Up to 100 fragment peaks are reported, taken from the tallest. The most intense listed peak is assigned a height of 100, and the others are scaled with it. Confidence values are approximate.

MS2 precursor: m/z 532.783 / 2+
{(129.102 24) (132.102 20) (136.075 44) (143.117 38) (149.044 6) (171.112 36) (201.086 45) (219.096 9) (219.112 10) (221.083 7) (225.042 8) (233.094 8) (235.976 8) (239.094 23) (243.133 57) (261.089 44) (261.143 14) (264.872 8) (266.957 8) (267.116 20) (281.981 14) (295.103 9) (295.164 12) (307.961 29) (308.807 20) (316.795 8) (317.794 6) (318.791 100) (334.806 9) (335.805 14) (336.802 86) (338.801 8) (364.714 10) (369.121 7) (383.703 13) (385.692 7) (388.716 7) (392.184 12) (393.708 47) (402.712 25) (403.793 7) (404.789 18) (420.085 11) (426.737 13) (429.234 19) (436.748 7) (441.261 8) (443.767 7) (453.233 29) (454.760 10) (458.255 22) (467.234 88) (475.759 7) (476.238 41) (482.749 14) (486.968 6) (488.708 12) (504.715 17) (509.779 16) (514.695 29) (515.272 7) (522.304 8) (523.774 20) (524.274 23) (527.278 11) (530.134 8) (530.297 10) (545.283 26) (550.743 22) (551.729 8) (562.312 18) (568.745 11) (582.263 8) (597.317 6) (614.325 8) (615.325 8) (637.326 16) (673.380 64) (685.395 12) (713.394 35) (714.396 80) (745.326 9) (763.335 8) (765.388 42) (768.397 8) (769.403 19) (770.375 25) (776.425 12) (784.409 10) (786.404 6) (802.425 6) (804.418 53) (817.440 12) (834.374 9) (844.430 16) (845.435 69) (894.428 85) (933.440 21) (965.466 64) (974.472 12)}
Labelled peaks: [(132.102, "y1"), (243.133, "y2-H2O"), (261.143, "y2"), (392.184, "y3"), (393.708, "b7-H2O++"), (402.712, "b7++"), (458.255, "b4"), (467.234, "b8++"), (523.774, "precursor-H2O++"), (524.274, "precursor-H2O++ M+1"), (527.278, "b5-H2O"), (545.283, "b5"), (673.380, "b6"), (776.425, "a7"), (786.404, "b7-H2O"), (804.418, "b7")]
Best hit: RMVASKMEL (prob. 0.99)
Chemical formula: C44H81N13O13S2
Calculated monoisotopic mass: 1063.5518 Da
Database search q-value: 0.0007
Source protein: Proteasome subunit beta type-10 (PSMB10, P40306)
Location: 96-104
Precursor neutral mass: 1063.551 Da

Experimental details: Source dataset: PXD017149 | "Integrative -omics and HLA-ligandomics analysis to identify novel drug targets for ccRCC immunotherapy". The sample material stems from Homo sapiens. Recorded for this sample: material: tumor tissue; clinical group: clear cell renal cell carcinoma; extract: HLA class I peptides (W6/32 immunoprecipitation). Digestion: none; peptides measured without protease treatment. Spectra were recorded on LTQ Orbitrap using HCD fragmentation.